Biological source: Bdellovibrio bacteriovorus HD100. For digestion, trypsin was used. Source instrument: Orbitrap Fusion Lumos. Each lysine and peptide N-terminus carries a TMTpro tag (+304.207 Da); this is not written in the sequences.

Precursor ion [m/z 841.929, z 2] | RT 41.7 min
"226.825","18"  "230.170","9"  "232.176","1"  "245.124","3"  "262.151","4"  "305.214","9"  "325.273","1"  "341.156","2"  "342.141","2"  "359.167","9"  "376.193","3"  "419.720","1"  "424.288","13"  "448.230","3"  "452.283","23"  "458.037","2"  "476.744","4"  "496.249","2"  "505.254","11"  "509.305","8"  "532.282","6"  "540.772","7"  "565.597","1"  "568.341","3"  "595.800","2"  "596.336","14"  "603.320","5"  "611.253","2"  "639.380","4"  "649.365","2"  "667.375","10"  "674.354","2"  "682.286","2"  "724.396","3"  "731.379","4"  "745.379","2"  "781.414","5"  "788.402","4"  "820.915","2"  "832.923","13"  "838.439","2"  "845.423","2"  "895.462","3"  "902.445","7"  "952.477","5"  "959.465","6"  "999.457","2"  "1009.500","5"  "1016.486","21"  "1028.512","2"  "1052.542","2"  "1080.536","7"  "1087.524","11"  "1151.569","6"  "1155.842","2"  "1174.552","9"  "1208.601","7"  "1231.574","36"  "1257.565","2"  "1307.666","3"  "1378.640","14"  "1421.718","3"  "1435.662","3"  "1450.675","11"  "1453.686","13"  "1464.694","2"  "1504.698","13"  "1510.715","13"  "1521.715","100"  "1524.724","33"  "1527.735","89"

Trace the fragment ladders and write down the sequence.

The 2+ precursor ion, m/z 841.929, has neutral mass 1681.843 Da.

Stepping through the y ions from the C-terminus, beginning from water plus a proton (19.018):
y2 262.151: +243.133 = possibly R + S
y3 376.193: +114.042 = N
y(n) 532.282: +156.089 = possibly R, or G + V
y(n) 603.320: +71.038 = A
y(n) 674.354: +71.034 = A
y(n) 731.379: +57.025 = G
y(n) 788.402: +57.023 = G
y(n) 845.423: +57.021 = G
y(n) 902.445: +57.022 = G
y(n) 959.465: +57.020 = G
y(n) 1016.486: +57.021 = G
y(n) 1087.524: +71.038 = A
y(n) 1174.552: +87.028 = S
y(n) 1231.574: +57.022 = G
Final y -> MH+: 451.28 = F with the terminal +304.21

Start at 1.007 (a proton) and follow the b series from the N-terminus:
b1 452.283: +451.276 = F with the terminal +304.21
b2 509.305: +57.022 = G
b3 596.336: +87.031 = S
b4 667.375: +71.039 = A
b5 724.396: +57.021 = G
b6 781.414: +57.018 = G
b7 838.439: +57.025 = G
b8 895.462: +57.023 = G
b9 952.477: +57.015 = G
b10 1009.500: +57.023 = G
b11 1080.536: +71.036 = A
b12 1151.569: +71.033 = A
b13 1208.601: +57.032 = G
b14 1307.666: +99.065 = V
b15 1421.718: +114.052 = N
How far from the last b ion to MH+ minus water? 243.12 = possibly R + S

Reading, N- to C-terminus: FGSAGGGGGGAAGVN[243.133] (unresolved stretches are given as masses).

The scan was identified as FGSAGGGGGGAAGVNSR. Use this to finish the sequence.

SR accounts for the 243.133 gap (calc. 243.133).
The peptide's calculated mass is 1681.846 Da.

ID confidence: 99%
Fragment ions: 245.124 is y2-NH3 | 262.151 is y2 | 305.214 is cleaved tag | 359.167 is y3-NH3 | 376.193 is y3 | 424.288 is a1 | 452.283 is b1 | 509.305 is b2 | 532.282 is y5 | 568.341 is a3 | 596.336 is b3 | 603.320 is y6 | 639.380 is a4 | 649.365 is b4-H2O | 667.375 is b4 | 674.354 is y7 | 724.396 is b5 | 731.379 is y8 | 781.414 is b6 | 788.402 is y9 | 832.923 is prec-H2O++ | 838.439 is b7 | 845.423 is y10 | 895.462 is b8 | 902.445 is y11 | 952.477 is b9 | 959.465 is y12 | 999.457 is y13-NH3 | 1009.500 is b10 | 1016.486 is y13 | 1052.542 is a11 | 1080.536 is b11 | 1087.524 is y14 | 1151.569 is b12 | 1174.552 is y15 | 1208.601 is b13 | 1231.574 is y16 | 1307.666 is b14 | 1421.718 is b15